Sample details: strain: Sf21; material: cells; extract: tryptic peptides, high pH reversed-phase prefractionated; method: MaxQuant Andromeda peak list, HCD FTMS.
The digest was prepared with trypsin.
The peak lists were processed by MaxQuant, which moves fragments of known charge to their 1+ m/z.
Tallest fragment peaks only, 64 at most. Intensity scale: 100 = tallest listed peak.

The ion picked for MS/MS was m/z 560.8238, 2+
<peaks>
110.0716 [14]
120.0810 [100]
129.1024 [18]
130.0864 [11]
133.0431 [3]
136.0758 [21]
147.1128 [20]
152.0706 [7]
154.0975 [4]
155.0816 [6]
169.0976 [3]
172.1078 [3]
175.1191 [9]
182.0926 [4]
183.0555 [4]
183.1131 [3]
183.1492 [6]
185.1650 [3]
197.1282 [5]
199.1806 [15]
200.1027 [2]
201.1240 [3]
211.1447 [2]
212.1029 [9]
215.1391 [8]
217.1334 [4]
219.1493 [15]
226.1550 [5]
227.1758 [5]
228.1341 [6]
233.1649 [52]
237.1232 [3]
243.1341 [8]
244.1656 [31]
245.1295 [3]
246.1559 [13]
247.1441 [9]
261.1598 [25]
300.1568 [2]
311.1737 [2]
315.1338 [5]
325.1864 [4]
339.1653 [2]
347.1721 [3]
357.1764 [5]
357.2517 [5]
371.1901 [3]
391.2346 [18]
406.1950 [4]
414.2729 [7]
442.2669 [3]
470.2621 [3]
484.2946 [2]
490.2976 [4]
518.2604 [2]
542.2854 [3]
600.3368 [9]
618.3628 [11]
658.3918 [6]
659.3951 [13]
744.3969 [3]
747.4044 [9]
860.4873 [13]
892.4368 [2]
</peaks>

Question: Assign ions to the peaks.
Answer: 147.1128 is y1 | 244.1656 is y2 | 391.2346 is y3 | 490.2976 is y4 | 618.3628 is y6 | 747.4044 is y7 | 860.4873 is y8 | 261.1598 is b2 | 129.1024 is y1-H2O | 130.0864 is y1-NH3 | 226.1550 is y2-H2O | 233.1649 is a2 | 199.1806 is LL-CO internal | 215.1391 is LE-CO internal | 217.1334 is FP-CO internal | 219.1493 is VF-CO internal | 227.1758 is LL internal | 228.1341 is GAV internal | 243.1341 is LE internal | 245.1295 is FP internal | 247.1441 is VF internal | 300.1568 is LEG internal | 357.1764 is EGAV internal | 371.1901 is LEGA internal | 120.0810 is Imm-F

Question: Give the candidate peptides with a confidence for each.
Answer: FLLEGAVFPK
Estimated confidence: very strong

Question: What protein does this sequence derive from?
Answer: RNA helicase (LOC118275053, A0A9R0DTR4, Spodoptera frugiperda), residues 1097 to 1106.

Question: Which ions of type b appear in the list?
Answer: b2.